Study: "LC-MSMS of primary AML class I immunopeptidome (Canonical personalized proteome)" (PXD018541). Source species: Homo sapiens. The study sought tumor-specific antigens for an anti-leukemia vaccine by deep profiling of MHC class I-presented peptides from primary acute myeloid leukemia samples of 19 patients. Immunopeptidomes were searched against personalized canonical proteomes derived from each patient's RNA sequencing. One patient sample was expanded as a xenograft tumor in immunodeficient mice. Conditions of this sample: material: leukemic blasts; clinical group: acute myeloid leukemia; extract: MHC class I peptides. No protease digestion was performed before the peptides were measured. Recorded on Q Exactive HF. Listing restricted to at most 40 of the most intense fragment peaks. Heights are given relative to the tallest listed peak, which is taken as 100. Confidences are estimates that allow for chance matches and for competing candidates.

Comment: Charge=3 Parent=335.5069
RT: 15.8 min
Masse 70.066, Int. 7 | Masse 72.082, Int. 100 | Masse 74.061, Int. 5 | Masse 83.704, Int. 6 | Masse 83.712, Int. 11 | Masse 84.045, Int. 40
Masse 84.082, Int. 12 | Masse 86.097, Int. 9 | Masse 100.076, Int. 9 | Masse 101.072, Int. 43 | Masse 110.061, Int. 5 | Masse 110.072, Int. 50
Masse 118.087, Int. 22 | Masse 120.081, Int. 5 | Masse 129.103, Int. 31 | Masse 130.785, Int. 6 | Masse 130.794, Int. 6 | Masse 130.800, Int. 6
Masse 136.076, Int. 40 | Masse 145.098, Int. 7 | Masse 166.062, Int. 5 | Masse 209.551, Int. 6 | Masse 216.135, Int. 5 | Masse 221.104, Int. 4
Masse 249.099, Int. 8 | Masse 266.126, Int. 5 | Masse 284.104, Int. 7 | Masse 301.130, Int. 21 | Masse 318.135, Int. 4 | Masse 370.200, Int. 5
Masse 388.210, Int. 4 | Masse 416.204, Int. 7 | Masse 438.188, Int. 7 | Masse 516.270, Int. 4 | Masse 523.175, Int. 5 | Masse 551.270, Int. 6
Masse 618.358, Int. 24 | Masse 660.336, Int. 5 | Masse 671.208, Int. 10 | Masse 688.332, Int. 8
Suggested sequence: YHHLHQAV
Confidence in the match: secure, 99%
Other possibilities: none
Modifications: none; Precursor mass error: +0.1 ppm; Intensity explained: 65%; Bonds covered: 5 of 7; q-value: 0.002; From protein: E3 ubiquitin-protein ligase RNF213 (RNF213, Q63HN8); Protein's organism: Homo sapiens; Precursor neutral mass: 1003.499 Da
Matched peaks: imm(V) 72.082, imm(H) 110.072, imm(Q) 101.072, imm(Y) 136.076, imm(Q-NH3) 84.045, y1 118.087, b2 301.130, y1-H2O 100.076, imm(L/I) 86.097, b5 688.332, b3 438.188, b4 551.270, int(HQ) 266.126, a5 660.336, int(HLHQ) 516.270, int(HHL) 388.210